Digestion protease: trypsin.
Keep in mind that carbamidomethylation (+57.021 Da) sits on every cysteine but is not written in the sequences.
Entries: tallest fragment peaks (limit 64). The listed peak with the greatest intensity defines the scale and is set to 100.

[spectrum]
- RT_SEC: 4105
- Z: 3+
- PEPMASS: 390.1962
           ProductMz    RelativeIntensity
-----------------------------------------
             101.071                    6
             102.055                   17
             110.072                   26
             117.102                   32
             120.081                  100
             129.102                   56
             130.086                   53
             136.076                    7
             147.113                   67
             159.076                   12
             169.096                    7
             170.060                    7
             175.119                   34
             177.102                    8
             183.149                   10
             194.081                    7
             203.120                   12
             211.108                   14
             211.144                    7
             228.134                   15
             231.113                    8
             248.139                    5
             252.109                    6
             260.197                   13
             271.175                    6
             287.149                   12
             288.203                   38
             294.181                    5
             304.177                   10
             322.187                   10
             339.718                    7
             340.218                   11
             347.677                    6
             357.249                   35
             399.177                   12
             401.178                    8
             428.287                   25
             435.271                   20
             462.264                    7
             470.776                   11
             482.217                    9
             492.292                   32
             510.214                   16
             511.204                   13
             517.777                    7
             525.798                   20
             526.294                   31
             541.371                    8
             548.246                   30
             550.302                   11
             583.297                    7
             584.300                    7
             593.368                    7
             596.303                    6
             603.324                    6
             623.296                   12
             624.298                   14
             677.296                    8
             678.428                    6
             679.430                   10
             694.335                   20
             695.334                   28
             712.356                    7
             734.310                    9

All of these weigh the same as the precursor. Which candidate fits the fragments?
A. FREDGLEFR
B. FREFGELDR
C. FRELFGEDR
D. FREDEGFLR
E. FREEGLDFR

Option: D; peptide: FREDEGFLR. Compare the matched b and y ions: 4 for A, 2 for B, 2 for C, 7 for D and 4 for E.

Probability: 99%
Fragment assignments:
m/z 175.119: y1
m/z 288.203: y2
m/z 435.271: y3
m/z 492.292: y4
m/z 304.177: b2
m/z 548.246: b4
m/z 734.310: b6
m/z 271.175: y2-NH3
m/z 603.324: y5-H2O
m/z 287.149: b2-NH3
m/z 401.178: int. RED
m/z 102.055: imm. E
m/z 120.081: imm. F
Probably mixed in: VQFNHIAPLK, 3+, precursor 389.56. Ions: y1 147.113, b2 228.134, y2 260.197, y3 357.249, y4 428.287, y5 541.371, y6 678.428